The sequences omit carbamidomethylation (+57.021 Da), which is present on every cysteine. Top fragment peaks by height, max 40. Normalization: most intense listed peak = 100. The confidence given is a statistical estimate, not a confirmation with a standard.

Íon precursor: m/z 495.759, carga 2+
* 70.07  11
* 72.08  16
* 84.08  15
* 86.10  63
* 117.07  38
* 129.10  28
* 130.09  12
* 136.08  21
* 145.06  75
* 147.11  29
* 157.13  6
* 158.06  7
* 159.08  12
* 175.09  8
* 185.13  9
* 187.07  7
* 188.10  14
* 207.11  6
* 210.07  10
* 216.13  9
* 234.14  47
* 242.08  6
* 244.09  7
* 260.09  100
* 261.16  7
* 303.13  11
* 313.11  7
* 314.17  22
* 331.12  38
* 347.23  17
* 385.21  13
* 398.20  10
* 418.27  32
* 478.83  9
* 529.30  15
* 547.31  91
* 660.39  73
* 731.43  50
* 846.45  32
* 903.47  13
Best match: SGDAIEALSK
Assignment confidence: near certain
Alternatives: none found
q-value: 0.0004; Species: Nitrososphaera viennensis; Measured neutral mass: 989.503 Da
Fragment matches:
  84.08 imm K-NH3
  86.10 imm L/I
  117.07 a2
  129.10 y1-H2O
  130.09 y1-NH3
  145.06 b2
  147.11 y1
  157.13 int(AI-CO)
  159.08 int(DA-CO)
  185.13 int(AI)
  187.07 int(DA)
  216.13 y2-H2O
  234.14 y2
  242.08 b3-H2O
  244.09 int(GDA)
  260.09 b3
  303.13 a4
  313.11 b4-H2O
  314.17 int(AIE)
  331.12 b4
  347.23 y3
  385.21 int(AIEA)
  418.27 y4
  529.30 y5-H2O
  547.31 y5
  660.39 y6
  731.43 y7
  846.45 y8
  903.47 y9

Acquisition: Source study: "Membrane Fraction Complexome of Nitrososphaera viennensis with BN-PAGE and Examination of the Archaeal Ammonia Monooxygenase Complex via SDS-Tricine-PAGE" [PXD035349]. Sample: Nitrososphaera viennensis EN76. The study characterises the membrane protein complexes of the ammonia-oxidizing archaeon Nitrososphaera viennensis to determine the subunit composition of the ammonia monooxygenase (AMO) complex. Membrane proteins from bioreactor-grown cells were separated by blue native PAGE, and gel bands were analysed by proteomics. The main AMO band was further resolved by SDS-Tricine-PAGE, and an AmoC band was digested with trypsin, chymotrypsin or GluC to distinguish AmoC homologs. Digested with trypsin. Instrument for these spectra: Q Exactive HF. These are deconvoluted peaks, so an ion of higher charge, the precursor included, can appear at its 1+ m/z.